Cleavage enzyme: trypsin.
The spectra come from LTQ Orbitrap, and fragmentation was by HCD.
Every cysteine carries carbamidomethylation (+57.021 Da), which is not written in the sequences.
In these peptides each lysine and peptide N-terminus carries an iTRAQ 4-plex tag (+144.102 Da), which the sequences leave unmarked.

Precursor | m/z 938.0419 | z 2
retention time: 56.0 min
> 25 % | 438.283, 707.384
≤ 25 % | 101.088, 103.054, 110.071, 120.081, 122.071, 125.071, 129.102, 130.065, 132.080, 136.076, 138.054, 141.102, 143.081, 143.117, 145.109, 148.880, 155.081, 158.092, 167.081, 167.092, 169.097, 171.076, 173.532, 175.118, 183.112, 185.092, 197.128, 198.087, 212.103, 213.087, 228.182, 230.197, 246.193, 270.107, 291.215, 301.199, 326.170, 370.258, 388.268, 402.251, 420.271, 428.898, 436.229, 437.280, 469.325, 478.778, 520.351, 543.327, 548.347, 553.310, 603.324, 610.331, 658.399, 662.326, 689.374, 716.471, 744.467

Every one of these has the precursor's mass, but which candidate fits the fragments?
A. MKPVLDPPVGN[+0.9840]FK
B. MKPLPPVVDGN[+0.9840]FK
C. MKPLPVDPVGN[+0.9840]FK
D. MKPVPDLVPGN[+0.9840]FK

MKPVPDLVPGN[+0.9840]FK (D). Matched b and y ion counts: 6 for A, 5 for B, 5 for C and 8 for D.

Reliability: high, 99%
What each peak is: 438.28 y2, 707.38 y5, 291.22 y1, 548.35 b2, 744.47 b4, 145.11 cleaved tag, 520.35 a2, 716.47 a4, 553.31 y3, 120.08 immonium F, 213.09 int PD, 478.78 b6^2, 185.09 int PD-CO, 469.33 int KPV, 197.13 int PV, 326.17 int PDL, 155.08 int PG, 420.27 y2-H2O, 610.33 y4, 370.26 int KP, 270.11 int PGN[+0.9840]